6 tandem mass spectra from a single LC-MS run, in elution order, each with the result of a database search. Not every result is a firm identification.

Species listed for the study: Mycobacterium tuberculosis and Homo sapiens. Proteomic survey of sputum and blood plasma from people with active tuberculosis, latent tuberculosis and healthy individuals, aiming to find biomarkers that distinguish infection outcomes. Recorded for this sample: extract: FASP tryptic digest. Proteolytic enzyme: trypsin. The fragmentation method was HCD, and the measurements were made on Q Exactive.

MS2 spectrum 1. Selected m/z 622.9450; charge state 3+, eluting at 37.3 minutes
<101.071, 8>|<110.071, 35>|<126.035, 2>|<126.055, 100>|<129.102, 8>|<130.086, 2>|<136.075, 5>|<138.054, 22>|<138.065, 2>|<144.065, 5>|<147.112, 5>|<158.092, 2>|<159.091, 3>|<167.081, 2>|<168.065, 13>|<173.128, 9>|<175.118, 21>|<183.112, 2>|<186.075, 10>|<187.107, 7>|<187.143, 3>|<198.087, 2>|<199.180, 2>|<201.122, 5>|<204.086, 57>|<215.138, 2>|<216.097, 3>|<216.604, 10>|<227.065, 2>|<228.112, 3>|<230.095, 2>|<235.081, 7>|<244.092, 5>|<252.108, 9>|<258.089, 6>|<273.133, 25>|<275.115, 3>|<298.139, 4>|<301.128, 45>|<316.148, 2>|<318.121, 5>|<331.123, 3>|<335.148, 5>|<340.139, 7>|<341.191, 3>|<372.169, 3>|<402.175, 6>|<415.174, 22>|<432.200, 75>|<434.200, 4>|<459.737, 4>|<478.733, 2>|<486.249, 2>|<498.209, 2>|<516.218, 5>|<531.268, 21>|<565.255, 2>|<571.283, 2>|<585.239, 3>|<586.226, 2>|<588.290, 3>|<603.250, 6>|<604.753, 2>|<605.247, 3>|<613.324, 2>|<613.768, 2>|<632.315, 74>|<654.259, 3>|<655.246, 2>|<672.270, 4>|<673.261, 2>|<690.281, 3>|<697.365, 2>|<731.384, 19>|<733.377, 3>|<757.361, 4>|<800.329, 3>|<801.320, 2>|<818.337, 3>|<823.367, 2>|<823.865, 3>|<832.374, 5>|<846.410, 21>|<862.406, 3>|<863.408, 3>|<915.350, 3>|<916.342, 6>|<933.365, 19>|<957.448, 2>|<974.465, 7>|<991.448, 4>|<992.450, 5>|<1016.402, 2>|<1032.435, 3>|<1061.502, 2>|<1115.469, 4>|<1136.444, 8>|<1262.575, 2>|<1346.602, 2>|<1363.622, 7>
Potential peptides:
1) HYTNSS(hexnac)QDVTVPC(cam)R | 0.65
2) none of these | 0.35
Labelled peaks: 432.200 -> y3 | 632.315 -> y5 | 301.128 -> b2 | 110.071 -> Imm-H | 273.133 -> a2 | 415.174 -> y3-NH3 | 846.410 -> y7 | 175.118 -> y1 | 531.268 -> y4 | 731.384 -> y6 | 216.604 -> y3++ | 173.128 -> VT-CO internal | 101.071 -> Imm-Q | 1136.444 -> b8 | 974.465 -> y8 | 603.250 -> b5 | 402.175 -> b3 | 258.089 -> PC(cam) internal | 201.122 -> VT internal | 136.075 -> Imm-Y | 244.092 -> QD internal | 516.218 -> b4 | 335.148 -> y2 | 318.121 -> y2-NH3 | 298.139 -> DVT-H2O internal | 585.239 -> b5-H2O | 216.097 -> TN internal | 957.448 -> y8-NH3 | 478.733 -> y8-H2O++ | 158.092 -> y1-NH3 | 183.112 -> VT-H2O internal | 586.226 -> b5-NH3 | 230.095 -> PC(cam)-CO internal | 316.148 -> DVT internal | 198.087 -> TN-H2O internal | 498.209 -> b4-H2O

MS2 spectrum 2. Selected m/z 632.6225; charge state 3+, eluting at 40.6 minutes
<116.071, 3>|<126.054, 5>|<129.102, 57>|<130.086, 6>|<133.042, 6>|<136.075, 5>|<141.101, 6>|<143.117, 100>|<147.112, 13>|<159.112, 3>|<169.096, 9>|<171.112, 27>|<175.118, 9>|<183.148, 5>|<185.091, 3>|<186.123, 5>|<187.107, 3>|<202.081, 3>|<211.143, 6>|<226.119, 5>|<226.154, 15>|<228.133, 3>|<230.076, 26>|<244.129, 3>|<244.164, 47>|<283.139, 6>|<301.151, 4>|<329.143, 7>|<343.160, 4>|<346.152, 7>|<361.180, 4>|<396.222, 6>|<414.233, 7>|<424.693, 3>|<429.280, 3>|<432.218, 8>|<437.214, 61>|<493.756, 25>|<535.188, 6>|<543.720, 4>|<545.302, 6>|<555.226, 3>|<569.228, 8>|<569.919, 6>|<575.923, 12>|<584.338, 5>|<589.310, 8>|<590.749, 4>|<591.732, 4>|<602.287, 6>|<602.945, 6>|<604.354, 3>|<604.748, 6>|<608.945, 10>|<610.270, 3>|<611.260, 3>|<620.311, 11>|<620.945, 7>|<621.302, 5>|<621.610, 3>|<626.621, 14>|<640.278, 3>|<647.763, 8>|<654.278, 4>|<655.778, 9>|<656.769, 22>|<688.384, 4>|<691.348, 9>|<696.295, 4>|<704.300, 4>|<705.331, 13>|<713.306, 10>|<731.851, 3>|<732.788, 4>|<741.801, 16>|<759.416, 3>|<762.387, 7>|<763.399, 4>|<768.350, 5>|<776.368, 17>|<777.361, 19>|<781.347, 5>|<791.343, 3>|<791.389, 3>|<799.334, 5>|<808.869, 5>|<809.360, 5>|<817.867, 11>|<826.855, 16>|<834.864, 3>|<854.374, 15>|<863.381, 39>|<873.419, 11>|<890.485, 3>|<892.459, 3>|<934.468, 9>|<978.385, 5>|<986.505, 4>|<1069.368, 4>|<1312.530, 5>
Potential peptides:
1) AVGDKLPEC(cam)EAVC(cam)GKPK with a calcium ion in place of two protons (+37.947 Da); the site is not settled | 0.90
Labelled peaks: 143.117 -> a2 | 129.102 -> y1-H2O | 244.164 -> y2 | 863.381 -> y15++ | 171.112 -> b2 | 656.769 -> y11++ | 777.361 -> y13++ | 826.855 -> b15++ | 854.374 -> y15-H2O++ | 226.154 -> y2-H2O | 626.621 -> p-H2O+++ | 147.112 -> y1 | 575.923 -> y15+++ | 608.945 -> y16+++ | 713.306 -> y12++ | 647.763 -> y11-H2O++ | 569.228 -> b10++ | 589.310 -> y5 | 414.233 -> GDKL internal | 346.152 -> C(cam)GK internal | 130.086 -> y1-NH3 | 604.748 -> b11++ | 211.143 -> LP internal | 133.042 -> Imm-C(cam) | 183.148 -> LP-CO internal | 584.338 -> b6 | 186.123 -> GK internal | 768.350 -> y13-H2O++ | 1312.530 -> y11 | 301.151 -> GDK internal | 654.278 -> b12++ | 704.300 -> y12-H2O++ | 543.720 -> y9++ | 343.160 -> b4 | 688.384 -> y6 | 759.416 -> y7 | 228.133 -> b3 | 834.864 -> y14++ | 244.129 -> DK internal | 429.280 -> y4

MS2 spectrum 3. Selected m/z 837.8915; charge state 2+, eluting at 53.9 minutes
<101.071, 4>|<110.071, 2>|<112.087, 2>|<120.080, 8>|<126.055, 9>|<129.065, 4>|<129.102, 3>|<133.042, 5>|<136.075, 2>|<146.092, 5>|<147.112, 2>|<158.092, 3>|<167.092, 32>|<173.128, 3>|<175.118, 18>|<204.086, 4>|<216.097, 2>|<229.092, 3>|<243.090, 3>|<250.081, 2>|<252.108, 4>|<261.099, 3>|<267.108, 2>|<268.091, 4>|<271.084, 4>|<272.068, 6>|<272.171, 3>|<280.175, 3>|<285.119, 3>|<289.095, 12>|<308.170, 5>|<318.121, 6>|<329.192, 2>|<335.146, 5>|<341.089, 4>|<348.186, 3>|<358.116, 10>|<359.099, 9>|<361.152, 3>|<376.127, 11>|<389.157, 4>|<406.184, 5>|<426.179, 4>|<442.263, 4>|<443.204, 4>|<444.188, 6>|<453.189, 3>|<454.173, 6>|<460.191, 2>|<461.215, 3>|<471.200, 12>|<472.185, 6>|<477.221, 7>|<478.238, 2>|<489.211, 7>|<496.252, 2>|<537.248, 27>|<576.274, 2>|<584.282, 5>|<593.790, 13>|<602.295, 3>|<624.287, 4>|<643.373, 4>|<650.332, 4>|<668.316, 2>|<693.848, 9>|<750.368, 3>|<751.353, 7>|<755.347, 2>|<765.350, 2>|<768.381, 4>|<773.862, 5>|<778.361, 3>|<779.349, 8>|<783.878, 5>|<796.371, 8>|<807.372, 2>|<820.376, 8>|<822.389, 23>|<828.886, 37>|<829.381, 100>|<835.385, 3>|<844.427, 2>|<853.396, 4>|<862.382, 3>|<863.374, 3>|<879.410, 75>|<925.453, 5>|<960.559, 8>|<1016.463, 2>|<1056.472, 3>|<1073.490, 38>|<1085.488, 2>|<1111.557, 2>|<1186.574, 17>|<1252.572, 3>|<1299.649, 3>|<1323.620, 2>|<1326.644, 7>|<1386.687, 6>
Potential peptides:
1) QC(cam)SILH(cam)GPTFAAC(cam)R | 0.90
Chemical formula: C70H111N23O21S2; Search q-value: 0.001; Protein: Mucin-5B (MUC5B, Q9HC84)
Labelled peaks: 829.381 -> p-NH3++ | 879.410 -> y8 | 1073.490 -> y9 | 828.886 -> p-H2O++ | 537.248 -> y9++ | 822.389 -> y7 | 175.118 -> y1 | 1186.574 -> y10 | 593.790 -> y10++ | 471.200 -> b4-H2O | 289.095 -> b2 | 376.127 -> b3 | 358.116 -> b3-H2O | 693.848 -> y12++ | 359.099 -> b3-NH3 | 779.349 -> b6-NH3 | 796.371 -> b6 | 120.080 -> Imm-F | 477.221 -> y4 | 489.211 -> b4 | 318.121 -> y2-NH3 | 472.185 -> b4-NH3 | 1386.687 -> y12 | 272.068 -> b2-NH3 | 584.282 -> b5-H2O | 773.862 -> y13++ | 406.184 -> y3 | 335.146 -> y2 | 133.042 -> Imm-C(cam) | 308.170 -> LH(cam) internal | 650.332 -> y11++ | 624.287 -> y5 | 252.108 -> H(cam)G internal | 271.084 -> b2-H2O | 768.381 -> a6 | 101.071 -> a1 | 853.396 -> b7 | 389.157 -> y3-NH3 | 862.382 -> y8-NH3 | 778.361 -> b6-H2O | 1056.472 -> y9-NH3 | 602.295 -> b5 | 835.385 -> b7-H2O | 361.152 -> C(cam)SI internal | 158.092 -> y1-NH3 | 261.099 -> a2 | 1299.649 -> y11 | 280.175 -> LH(cam)-CO internal | 461.215 -> a4 | 1252.572 -> b11-NH3 | 110.071 -> Imm-H | 112.087 -> Imm-R-NH3 | 460.191 -> y4-NH3 | 1323.620 -> b12-NH3 | 765.350 -> y13-NH3++

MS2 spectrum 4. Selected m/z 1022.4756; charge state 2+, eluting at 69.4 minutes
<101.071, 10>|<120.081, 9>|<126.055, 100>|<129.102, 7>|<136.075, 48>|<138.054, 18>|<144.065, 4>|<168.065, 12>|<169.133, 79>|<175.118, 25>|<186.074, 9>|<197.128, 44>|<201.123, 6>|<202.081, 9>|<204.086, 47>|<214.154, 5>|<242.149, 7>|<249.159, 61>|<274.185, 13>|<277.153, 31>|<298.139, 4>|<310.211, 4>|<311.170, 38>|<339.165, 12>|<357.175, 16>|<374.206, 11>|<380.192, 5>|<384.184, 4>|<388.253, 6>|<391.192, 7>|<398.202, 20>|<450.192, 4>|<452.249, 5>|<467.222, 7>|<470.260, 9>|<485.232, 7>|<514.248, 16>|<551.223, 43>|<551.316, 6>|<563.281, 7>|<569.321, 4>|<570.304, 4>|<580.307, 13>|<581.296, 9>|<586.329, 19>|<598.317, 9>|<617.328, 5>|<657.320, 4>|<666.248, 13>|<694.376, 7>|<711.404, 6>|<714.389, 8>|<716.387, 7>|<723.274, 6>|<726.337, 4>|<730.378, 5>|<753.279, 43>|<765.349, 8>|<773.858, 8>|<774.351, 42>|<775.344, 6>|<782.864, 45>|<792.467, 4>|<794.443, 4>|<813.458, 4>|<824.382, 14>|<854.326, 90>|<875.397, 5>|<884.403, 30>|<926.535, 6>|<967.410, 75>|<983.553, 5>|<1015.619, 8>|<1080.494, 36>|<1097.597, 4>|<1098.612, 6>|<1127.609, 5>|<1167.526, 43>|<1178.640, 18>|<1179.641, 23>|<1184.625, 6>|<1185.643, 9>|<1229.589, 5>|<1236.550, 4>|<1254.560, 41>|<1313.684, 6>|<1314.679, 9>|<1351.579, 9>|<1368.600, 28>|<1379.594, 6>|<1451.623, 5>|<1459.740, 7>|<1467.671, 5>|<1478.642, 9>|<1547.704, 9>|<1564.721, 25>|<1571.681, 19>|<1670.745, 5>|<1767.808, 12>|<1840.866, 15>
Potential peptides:
1) YLPVN(hexnac)SSLLTSDC(cam)SER | 0.70
2) none of these | 0.30
Labelled peaks: 854.326 -> y7 | 967.410 -> y8 | 249.159 -> a2 | 136.075 -> Imm-Y | 1167.526 -> y10 | 551.223 -> y4 | 753.279 -> y6 | 1254.560 -> y11 | 1080.494 -> y9 | 277.153 -> b2 | 884.403 -> y14++ | 175.118 -> y1 | 1571.681 -> y12 | 514.248 -> PVN(hexnac) internal | 666.248 -> y5 | 1767.808 -> y14 | 374.206 -> b3 | 391.192 -> y3 | 1670.745 -> y13 | 875.397 -> y14-H2O++ | 310.211 -> LPV internal | 1236.550 -> y11-H2O

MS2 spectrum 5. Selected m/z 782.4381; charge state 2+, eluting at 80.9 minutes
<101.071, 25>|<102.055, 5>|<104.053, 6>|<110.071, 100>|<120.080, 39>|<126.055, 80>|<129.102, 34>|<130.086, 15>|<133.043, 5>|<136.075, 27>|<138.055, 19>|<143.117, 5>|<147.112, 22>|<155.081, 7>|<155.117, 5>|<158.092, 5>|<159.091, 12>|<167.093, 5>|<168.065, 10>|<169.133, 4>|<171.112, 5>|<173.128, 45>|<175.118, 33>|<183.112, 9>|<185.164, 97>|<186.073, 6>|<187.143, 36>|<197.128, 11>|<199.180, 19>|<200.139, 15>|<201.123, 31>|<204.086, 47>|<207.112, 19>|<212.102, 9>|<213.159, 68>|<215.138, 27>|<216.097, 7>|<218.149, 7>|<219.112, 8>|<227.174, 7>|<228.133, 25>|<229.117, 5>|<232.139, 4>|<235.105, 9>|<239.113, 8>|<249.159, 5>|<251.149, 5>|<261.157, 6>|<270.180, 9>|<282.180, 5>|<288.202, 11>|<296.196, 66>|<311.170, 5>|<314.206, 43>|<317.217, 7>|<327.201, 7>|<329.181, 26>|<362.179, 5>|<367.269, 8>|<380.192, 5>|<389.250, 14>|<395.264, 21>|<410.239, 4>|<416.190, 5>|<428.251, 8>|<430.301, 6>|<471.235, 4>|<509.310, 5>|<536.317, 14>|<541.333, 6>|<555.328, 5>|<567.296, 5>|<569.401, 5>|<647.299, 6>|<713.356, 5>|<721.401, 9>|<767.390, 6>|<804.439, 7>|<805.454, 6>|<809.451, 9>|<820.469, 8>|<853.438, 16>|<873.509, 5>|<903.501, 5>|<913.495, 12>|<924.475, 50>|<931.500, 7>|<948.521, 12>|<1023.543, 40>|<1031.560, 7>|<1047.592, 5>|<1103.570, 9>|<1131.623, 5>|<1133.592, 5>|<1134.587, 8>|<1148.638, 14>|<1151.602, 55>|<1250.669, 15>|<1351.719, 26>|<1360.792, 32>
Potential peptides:
1) VITVQVAN(hexnac)FTLR | 0.90
Chemical formula: C70H118N18O22; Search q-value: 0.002; Protein: IgGFc-binding protein (FCGBP, Q9Y6R7)
Labelled peaks: 185.164 -> a2 | 213.159 -> b2 | 296.196 -> b3-H2O | 1151.602 -> y8 | 924.475 -> y6 | 314.206 -> b3 | 1023.543 -> y7 | 120.080 -> Imm-F | 175.118 -> y1 | 1351.719 -> y10 | 329.181 -> TVQ internal | 101.071 -> Imm-Q | 395.264 -> b4-H2O | 853.438 -> y5 | 1250.669 -> y9 | 389.250 -> y3 | 536.317 -> y4 | 288.202 -> y2 | 428.251 -> TVQV internal | 327.201 -> VQV internal | 541.333 -> b5 | 311.170 -> TVQ-H2O internal | 158.092 -> y1-NH3 | 1133.592 -> y8-H2O | 567.296 -> y8-H2O++

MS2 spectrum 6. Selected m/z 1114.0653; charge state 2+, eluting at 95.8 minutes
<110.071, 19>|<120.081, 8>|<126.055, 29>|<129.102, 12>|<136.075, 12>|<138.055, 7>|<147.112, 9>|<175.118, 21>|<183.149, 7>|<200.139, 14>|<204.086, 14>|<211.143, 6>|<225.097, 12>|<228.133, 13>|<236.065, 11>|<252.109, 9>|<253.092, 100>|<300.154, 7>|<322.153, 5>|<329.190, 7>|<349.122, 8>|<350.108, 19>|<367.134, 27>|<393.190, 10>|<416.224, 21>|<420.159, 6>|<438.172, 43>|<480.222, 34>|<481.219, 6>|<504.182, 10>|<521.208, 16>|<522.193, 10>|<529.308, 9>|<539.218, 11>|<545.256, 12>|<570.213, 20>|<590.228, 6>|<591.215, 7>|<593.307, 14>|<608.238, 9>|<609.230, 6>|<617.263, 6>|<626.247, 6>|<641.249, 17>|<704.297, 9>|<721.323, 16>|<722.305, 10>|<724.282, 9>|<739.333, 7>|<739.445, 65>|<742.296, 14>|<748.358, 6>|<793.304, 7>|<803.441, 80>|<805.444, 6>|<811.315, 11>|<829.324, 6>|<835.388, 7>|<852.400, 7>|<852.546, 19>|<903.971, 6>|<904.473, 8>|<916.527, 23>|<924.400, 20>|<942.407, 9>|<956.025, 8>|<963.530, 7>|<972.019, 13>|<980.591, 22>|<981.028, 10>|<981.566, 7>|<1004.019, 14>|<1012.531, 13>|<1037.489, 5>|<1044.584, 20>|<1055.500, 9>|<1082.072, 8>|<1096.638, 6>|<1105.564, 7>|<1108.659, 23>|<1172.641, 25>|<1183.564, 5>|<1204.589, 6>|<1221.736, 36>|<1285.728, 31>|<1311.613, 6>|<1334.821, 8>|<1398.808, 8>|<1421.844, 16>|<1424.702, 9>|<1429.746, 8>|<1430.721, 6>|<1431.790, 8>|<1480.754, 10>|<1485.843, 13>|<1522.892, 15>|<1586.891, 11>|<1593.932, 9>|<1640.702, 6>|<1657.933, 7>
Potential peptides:
1) DHN(hexnac)ATSILQQLPLLSAM(ox)R | 0.45
2) DHNAT(hexnac)SILQQLPLLSAM(ox)R | 0.25
3) DHNATS(hexnac)ILQQLPLLSAM(ox)R | 0.10
4) none of these | 0.20
These differ only in where the modification sits.
Labelled peaks, assuming the first: 253.092 -> b2 | 803.441 -> y7 | 739.445 -> y7-CH4SO | 480.222 -> y4 | 1285.728 -> y11 | 1172.641 -> y10 | 916.527 -> y8 | 980.591 -> y9-CH4SO | 175.118 -> y1 | 416.224 -> y4-CH4SO | 1044.584 -> y9 | 924.400 -> b7-H2O | 570.213 -> b3 | 110.071 -> Imm-H | 641.249 -> b4 | 1421.844 -> y13-CH4SO | 1522.892 -> y14-CH4SO | 593.307 -> y5 | 742.296 -> b5 | 1485.843 -> y13 | 225.097 -> a2 | 1586.891 -> y14 | 811.315 -> b6-H2O | 393.190 -> y3 | 1055.500 -> b8 | 1593.932 -> y15-CH4SO | 724.282 -> b5-H2O | 942.407 -> b7 | 529.308 -> y5-CH4SO | 1424.702 -> b11 | 1398.808 -> y12 | 1082.072 -> p-CH4SO++ | 1657.933 -> y15 | 183.149 -> LP-CO internal | 1105.564 -> p-NH3++ | 329.190 -> y3-CH4SO | 1311.613 -> b10 | 211.143 -> LP internal | 829.324 -> b6 | 1183.564 -> b9 | 322.153 -> y2 | 1037.489 -> b8-H2O